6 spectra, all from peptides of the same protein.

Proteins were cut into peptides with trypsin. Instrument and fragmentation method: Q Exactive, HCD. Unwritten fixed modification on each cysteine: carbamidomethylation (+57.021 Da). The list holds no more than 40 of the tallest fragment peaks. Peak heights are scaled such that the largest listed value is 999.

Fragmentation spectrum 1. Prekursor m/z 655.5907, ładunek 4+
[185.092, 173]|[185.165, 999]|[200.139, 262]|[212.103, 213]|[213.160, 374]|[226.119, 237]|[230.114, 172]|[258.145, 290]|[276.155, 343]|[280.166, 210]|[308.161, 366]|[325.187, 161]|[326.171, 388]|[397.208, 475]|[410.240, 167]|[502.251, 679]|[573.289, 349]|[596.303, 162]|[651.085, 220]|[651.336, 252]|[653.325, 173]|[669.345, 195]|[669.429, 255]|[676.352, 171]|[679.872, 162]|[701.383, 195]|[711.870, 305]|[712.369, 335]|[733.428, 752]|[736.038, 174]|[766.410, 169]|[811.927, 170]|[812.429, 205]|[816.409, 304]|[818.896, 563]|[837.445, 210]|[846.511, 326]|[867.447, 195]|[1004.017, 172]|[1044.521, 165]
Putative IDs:
* QTLAAEGLAKPQGYFDIDKAPEEK (confidence 0.99)
Ion assignments: 276.155 -> y2+, 502.251 -> y4+, 573.289 -> y5+, 701.383 -> y6+, 816.409 -> y7+, 1044.521 -> y9+, 596.303 -> y10++, 818.896 -> y14++, 669.345 -> y18+++, 736.038 -> y20+++, 230.114 -> b2+, 258.145 -> y2-H2O+, 212.103 -> b2-H2O+, 325.187 -> b3-H2O+, 326.171 -> b3-NH3+, 397.208 -> b4-NH3+, 653.325 -> b7-H2O+, 766.410 -> b8-H2O+, 837.445 -> b9-H2O+, 651.085 -> p-H2O++++, 651.336 -> p-NH3++++, 200.139 -> internal-AK, 226.119 -> internal-PQ

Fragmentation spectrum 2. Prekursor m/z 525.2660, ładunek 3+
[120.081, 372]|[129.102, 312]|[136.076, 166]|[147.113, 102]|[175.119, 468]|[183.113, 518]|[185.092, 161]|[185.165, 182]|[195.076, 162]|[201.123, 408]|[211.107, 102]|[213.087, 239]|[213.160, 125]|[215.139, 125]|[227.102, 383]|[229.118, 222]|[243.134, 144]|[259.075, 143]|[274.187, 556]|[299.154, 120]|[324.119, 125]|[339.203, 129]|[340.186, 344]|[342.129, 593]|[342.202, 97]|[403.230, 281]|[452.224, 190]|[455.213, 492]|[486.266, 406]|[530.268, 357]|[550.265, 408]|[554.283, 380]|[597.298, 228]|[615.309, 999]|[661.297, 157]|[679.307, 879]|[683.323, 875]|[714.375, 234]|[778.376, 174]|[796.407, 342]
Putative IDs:
* DPELVELVEM(+15.99)EVR (confidence 0.99)
Ion assignments: 175.119 -> y1+, 274.187 -> y2+, 403.230 -> y3+, 550.265 -> y4+, 679.307 -> y5+, 778.376 -> y6+, 213.087 -> b2+, 342.129 -> b3+, 455.213 -> b4+, 554.283 -> b5+, 683.323 -> b6+, 796.407 -> b7+, 486.266 -> y4-CH4SO+, 615.309 -> y5-CH4SO+, 661.297 -> y5-H2O+, 714.375 -> y6-CH4SO+, 195.076 -> b2-H2O+, 324.119 -> b3-H2O+, 185.092 -> a2+, 185.165 -> internal-LV-CO, 201.123 -> internal-VE-CO, 211.107 -> internal-VE-H2O, 213.160 -> internal-LV, 215.139 -> internal-EL-CO, 227.102 -> internal-PE, 229.118 -> internal-VE, 243.134 -> internal-EL, 340.186 -> internal-PEL, 342.202 -> internal-ELV

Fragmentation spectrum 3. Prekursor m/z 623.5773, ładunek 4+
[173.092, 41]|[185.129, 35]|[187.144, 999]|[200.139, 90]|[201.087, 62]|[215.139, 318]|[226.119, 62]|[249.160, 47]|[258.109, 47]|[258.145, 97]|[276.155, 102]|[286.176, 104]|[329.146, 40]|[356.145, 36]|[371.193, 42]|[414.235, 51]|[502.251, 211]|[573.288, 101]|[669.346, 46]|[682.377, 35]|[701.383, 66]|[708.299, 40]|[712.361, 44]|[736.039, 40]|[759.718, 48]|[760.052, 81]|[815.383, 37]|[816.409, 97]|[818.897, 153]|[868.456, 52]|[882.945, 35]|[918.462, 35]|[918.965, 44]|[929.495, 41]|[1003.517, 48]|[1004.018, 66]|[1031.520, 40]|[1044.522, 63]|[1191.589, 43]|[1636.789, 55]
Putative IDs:
* TLAAEGLAKPQGYFDIDKAPEEK (confidence 0.99)
Ion assignments: 276.155 -> y2+, 502.251 -> y4+, 573.288 -> y5+, 701.383 -> y6+, 816.409 -> y7+, 929.495 -> y8+, 1044.522 -> y9+, 1191.589 -> y10+, 1636.789 -> y14+, 818.897 -> y14++, 882.945 -> y15++, 918.462 -> y16++, 1003.517 -> y18++, 669.346 -> y18+++, 712.361 -> y19+++, 736.039 -> y20+++, 759.718 -> y21+++, 215.139 -> b2+, 286.176 -> b3+, 258.145 -> y2-H2O+, 187.144 -> a2+, 173.092 -> internal-AE-CO, 185.129 -> internal-LA, 200.139 -> internal-AK, 201.087 -> internal-AE, 226.119 -> internal-PQ, 258.109 -> internal-AEG, 329.146 -> internal-AAEG, 356.145 -> internal-PEE, 371.193 -> internal-AEGL, 708.299 -> internal-PQGYFD, 760.052 -> y21+++ isotope, 918.965 -> y16++ isotope, 1004.018 -> y18++ isotope

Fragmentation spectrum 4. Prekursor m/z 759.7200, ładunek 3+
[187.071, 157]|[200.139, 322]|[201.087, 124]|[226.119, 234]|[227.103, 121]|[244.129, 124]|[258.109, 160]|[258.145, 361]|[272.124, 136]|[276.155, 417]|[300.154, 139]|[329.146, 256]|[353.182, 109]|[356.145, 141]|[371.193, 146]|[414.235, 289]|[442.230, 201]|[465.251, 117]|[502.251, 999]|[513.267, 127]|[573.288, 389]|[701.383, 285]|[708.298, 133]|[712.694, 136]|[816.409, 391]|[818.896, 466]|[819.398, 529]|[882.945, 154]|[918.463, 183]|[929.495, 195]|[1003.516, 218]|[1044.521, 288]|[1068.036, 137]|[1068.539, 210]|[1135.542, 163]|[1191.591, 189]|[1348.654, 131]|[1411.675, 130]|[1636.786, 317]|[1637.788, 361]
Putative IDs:
* AAEGLAKPQGYFDIDKAPEEK (confidence 0.99)
Ion assignments: 276.155 -> y2+, 502.251 -> y4+, 573.288 -> y5+, 701.383 -> y6+, 816.409 -> y7+, 929.495 -> y8+, 465.251 -> y8++, 1044.521 -> y9+, 1191.591 -> y10+, 1411.675 -> y12+, 1636.786 -> y14+, 818.896 -> y14++, 882.945 -> y15++, 918.463 -> y16++, 1003.516 -> y18++, 1068.036 -> y19++, 272.124 -> b3+, 329.146 -> b4+, 442.230 -> b5+, 513.267 -> b6+, 1348.654 -> b13+, 258.145 -> y2-H2O+, 1068.539 -> b11-H2O+, 244.129 -> a3+, 414.235 -> a5+, 187.071 -> internal-EG, 200.139 -> internal-AK, 201.087 -> internal-AE, 226.119 -> internal-PQ, 227.103 -> internal-PE, 258.109 -> internal-AEG, 300.154 -> internal-EGL, 356.145 -> internal-PEE, 371.193 -> internal-AEGL, 708.298 -> internal-PQGYFD, 819.398 -> y14++ isotope, 1637.788 -> y14+ isotope

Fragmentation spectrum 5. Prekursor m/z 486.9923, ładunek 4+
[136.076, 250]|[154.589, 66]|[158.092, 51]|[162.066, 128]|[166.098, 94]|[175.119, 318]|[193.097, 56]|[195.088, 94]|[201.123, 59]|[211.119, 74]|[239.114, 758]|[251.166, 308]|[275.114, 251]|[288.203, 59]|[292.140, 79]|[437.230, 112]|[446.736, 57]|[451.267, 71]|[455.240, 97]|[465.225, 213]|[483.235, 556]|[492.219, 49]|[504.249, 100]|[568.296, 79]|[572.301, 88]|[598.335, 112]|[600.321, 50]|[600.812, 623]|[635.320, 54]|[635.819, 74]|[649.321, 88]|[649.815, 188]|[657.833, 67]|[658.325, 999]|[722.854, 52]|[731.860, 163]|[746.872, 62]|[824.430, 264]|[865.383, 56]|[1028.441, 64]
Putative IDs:
* HTPFFN(+0.98)GYRPQ(+0.98)FYIR (confidence 0.98)
Ion assignments: 175.119 -> y1+, 288.203 -> y2+, 451.267 -> y3+, 598.335 -> y4+, 824.430 -> y6+, 572.301 -> y8++, 600.812 -> y9++, 658.325 -> y10++, 731.860 -> y11++, 239.114 -> b2+, 483.235 -> b4+, 158.092 -> y1-NH3+, 649.815 -> y10-NH3++, 465.225 -> b4-H2O+, 211.119 -> a2+, 455.240 -> a4+, 492.219 -> internal-N(+0.98)GYR, 136.076 -> imm. Y

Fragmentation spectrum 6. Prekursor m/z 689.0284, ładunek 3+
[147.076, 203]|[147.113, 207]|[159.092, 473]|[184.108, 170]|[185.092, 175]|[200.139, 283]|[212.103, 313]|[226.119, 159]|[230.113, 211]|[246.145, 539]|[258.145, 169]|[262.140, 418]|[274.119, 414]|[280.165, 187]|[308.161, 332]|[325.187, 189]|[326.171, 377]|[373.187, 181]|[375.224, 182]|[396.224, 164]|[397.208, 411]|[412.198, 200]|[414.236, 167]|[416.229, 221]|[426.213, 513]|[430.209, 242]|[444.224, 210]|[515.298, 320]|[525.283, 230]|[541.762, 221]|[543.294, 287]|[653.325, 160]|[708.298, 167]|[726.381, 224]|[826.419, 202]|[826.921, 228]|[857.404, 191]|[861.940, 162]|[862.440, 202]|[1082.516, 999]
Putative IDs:
* QTLAAEGLAKPQGYFDIDK (confidence 0.99)
Ion assignments: 147.113 -> y1+, 262.140 -> y2+, 375.224 -> y3+, 857.404 -> y7+, 1082.516 -> y9+, 541.762 -> y9++, 726.381 -> y13++, 826.419 -> y15++, 861.940 -> y16++, 230.113 -> b2+, 414.236 -> b4+, 212.103 -> b2-H2O+, 325.187 -> b3-H2O+, 326.171 -> b3-NH3+, 396.224 -> b4-H2O+, 397.208 -> b4-NH3+, 653.325 -> b7-H2O+, 200.139 -> internal-AK, 226.119 -> internal-PQ, 708.298 -> internal-PQGYFD, 826.921 -> y15++ isotope, 862.440 -> y16++ isotope

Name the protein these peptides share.
Elongation factor Tu (tuf, B5Y989, Coprothermobacter proteolyticus).

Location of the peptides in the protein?
QTLAAEGLAKPQGYFDIDK (34-52), QTLAAEGLAKPQGYFDIDKAPEEK (34-57), TLAAEGLAKPQGYFDIDKAPEEK (35-57), AAEGLAKPQGYFDIDKAPEEK (37-57), DPELVELVEMEVR (143-155), HTPFFNGYRPQFYIR (331-345).

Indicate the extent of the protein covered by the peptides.
52 of 405 residues, which is 13%.